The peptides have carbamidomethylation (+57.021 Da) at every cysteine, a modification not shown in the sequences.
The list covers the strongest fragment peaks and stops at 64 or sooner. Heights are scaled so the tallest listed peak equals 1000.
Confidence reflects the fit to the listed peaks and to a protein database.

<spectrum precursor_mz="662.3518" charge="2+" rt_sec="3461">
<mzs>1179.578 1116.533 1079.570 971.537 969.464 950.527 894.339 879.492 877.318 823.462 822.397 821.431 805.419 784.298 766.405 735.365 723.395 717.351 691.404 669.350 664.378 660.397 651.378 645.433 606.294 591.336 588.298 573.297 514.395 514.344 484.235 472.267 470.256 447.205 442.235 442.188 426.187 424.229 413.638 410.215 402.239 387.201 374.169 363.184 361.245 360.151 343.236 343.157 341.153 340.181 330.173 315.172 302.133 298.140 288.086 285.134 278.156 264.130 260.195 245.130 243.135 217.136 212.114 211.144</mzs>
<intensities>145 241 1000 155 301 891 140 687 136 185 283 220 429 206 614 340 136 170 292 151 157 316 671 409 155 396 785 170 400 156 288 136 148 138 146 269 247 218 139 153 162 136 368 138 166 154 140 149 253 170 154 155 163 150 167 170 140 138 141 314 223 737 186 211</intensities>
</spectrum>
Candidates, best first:
1) MLEALDYSLIR	near certain
Modifications: none; Calculated mass: 1322.6904 Da; Explained intensity: 31%; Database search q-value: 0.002; Observed mass: 1322.689 Da; Residues whose order the peaks leave open: M1-L2, Y7-R11
Ion assignments: 217.136 (a2) | 245.130 (b2) | 374.169 (b3) | 651.378 (y5) | 766.405 (y6) | 879.492 (y7) | 950.527 (y8) | 1079.570 (y9)

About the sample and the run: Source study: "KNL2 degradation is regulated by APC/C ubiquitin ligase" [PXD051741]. Origin (species): Arabidopsis thaliana. Sample conditions: extract: IgG bead affinity purification, in-gel tryptic digest. Protein digestion was performed with trypsin. Instrument used: maXis.